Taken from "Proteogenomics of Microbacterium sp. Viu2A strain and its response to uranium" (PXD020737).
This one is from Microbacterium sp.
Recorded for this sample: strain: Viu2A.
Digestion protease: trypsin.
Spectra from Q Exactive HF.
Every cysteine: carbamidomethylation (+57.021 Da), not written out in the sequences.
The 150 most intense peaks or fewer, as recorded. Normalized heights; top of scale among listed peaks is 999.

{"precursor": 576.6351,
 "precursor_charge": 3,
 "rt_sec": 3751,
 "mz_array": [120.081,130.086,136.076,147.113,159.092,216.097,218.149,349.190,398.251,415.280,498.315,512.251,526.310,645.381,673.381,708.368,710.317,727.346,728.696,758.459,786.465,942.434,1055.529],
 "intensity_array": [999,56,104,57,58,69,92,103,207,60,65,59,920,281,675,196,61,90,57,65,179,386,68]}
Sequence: RIQQFLSQNTYMAK, 99%
Modifications: none
Theoretical neutral mass: 1726.8825 Da
Error: +0.6 ppm
Share of listed intensity explained: 91%
Neutral mass: 1726.883 Da
Order not fixed by the main ion series: R1-Q3, S7-Q8, N9-T10
Assigned peaks:
120.081  immonium F
130.086  y1-NH3
136.076  immonium Y
147.113  y1
216.097  internal-SQ
218.149  y2
349.190  y3
398.251  b3
498.315  a4
512.251  y4
526.310  b4
645.381  a5
673.381  b5
710.317  y6-NH3
727.346  y6
786.465  b6
942.434  y8
1055.529  y9